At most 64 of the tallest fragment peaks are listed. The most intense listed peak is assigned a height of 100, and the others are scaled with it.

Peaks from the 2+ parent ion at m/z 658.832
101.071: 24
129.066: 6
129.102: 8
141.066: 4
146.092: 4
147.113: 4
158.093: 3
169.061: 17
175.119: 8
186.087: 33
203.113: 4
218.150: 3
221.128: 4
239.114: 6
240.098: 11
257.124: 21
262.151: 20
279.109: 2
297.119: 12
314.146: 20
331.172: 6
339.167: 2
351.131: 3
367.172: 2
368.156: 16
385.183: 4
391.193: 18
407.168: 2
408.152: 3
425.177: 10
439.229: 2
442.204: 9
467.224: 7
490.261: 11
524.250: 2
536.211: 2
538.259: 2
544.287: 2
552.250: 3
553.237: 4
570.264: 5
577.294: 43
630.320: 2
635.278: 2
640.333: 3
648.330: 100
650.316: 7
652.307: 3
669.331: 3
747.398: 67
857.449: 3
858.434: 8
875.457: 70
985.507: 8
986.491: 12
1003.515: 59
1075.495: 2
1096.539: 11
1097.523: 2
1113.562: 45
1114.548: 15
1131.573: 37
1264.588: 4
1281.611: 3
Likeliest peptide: GQQQQVASVESR (99%)
Formula: C52H89N19O21
Calculated monoisotopic mass: 1315.6480 Da
Bond coverage: 11 of 11
Measured neutral mass: 1315.649 Da
Explained peaks:
101.071: 24 "imm(Q)"
129.066: 6 "none"
129.102: 8 "none"
141.066: 4 "none"
146.092: 4 "none"
147.113: 4 "none"
158.093: 3 "a_2"
169.061: 17 "b_2-NH3"
175.119: 8 "y_1"
186.087: 33 "b_2"
203.113: 4 "none"
218.150: 3 "none"
221.128: 4 "none"
239.114: 6 "none"
240.098: 11 "none"
257.124: 21 "internal QQ"
262.151: 20 "y_2"
279.109: 2 "none"
297.119: 12 "b_3-NH3"
314.146: 20 "b_3"
331.172: 6 "none"
339.167: 2 "none"
351.131: 3 "none"
367.172: 2 "none"
368.156: 16 "none"
385.183: 4 "internal QQQ"
391.193: 18 "y_3"
407.168: 2 "none"
408.152: 3 "none"
425.177: 10 "b_4-NH3"
439.229: 2 "none"
442.204: 9 "b_4"
467.224: 7 "none"
490.261: 11 "y_4"
524.250: 2 "none"
536.211: 2 "none"
538.259: 2 "none"
544.287: 2 "none"
552.250: 3 "b_5-H2O"
553.237: 4 "b_5-NH3"
570.264: 5 "b_5"
577.294: 43 "y_5"
630.320: 2 "y_11^2"
635.278: 2 "none"
640.333: 3 "none"
648.330: 100 "y_6"
650.316: 7 "p-NH3^2"
652.307: 3 "b_6-NH3"
669.331: 3 "b_6"
747.398: 67 "y_7"
857.449: 3 "y_8-H2O"
858.434: 8 "y_8-NH3"
875.457: 70 "y_8"
985.507: 8 "y_9-H2O"
986.491: 12 "y_9-NH3"
1003.515: 59 "y_9"
1075.495: 2 "none"
1096.539: 11 "none"
1097.523: 2 "none"
1113.562: 45 "y_10-H2O"
1114.548: 15 "y_10-NH3"
1131.573: 37 "y_10"
1264.588: 4 "none"
1281.611: 3 "none"

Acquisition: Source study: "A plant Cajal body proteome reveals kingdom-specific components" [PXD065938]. The sample under study is from Nicotiana benthamiana. Sample conditions: material: leaf nuclear fractions and isolated Cajal bodies; extract: fluorescence-activated sorted nuclei and particles, crosslink reversed; method: label-free, Orbitrap Exploris 480, top20 HCD; pooled peak list. Proteolytic enzyme: trypsin. The software merged each recognised isotope cluster into one peak at charge 1.